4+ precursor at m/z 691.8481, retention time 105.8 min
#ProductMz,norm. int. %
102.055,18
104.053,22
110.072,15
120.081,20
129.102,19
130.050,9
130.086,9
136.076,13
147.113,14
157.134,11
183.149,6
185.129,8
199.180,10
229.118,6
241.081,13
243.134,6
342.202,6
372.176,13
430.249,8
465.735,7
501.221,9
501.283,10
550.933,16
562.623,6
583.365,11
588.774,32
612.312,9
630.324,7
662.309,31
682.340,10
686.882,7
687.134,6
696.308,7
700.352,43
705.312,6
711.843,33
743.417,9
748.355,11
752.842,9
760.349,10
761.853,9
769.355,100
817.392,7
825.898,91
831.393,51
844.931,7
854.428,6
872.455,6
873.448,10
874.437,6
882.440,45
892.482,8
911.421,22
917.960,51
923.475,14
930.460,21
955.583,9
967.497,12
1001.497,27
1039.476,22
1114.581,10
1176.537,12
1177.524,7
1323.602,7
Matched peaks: {"147.113": "y1", "748.355": "y7", "911.421": "y8", "1039.476": "y9", "1176.537": "y10", "588.774": "y10++", "1323.602": "y11", "662.309": "y11++", "711.843": "y12++", "769.355": "y13++", "825.898": "y14++", "550.933": "y14+++", "882.440": "y15++", "917.960": "y16++", "612.312": "y16+++", "967.497": "y17++", "130.050": "b1", "372.176": "b3", "501.221": "b4", "700.352": "b6", "831.393": "b7", "930.460": "b8", "465.735": "b8++", "1001.497": "b9", "1114.581": "b10", "129.102": "y1-H2O", "130.086": "y1-NH3", "760.349": "y13-H2O++", "817.392": "y14-NH3++", "241.081": "b2-H2O", "682.340": "b6-H2O", "102.055": "a1", "157.134": "int AL-CO", "185.129": "int AL", "229.118": "int ID", "243.134": "int EL", "342.202": "int LID", "430.249": "int KAMV", "104.053": "imm(M)", "110.072": "imm(H)", "120.081": "imm(F)", "136.076": "imm(Y)"}
Peptide: [Acetyl]-SELEKAMVALIDVFHQYSGREGDK [near certain]
Modified residues: acetylation on the N-terminus; Formula: C121H190N32O40S; Theoretical neutral mass: 2763.3538 Da; Mass error: +3.4 ppm; Explained intensity: 84%; Backbone bonds with an ion: 16 of 23; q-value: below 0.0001; Protein's organism: Mus musculus

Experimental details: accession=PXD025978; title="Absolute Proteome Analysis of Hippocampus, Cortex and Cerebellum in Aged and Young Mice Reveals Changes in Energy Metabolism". Taxon: Mus musculus. Conditions of this sample: strain: C57BL/10J; extract: SDS lysate, MED FASP LysC and trypsin digest. The proteins were cleaved with trypsin. MS/MS on Q Exactive HF, fragmentation by HCD.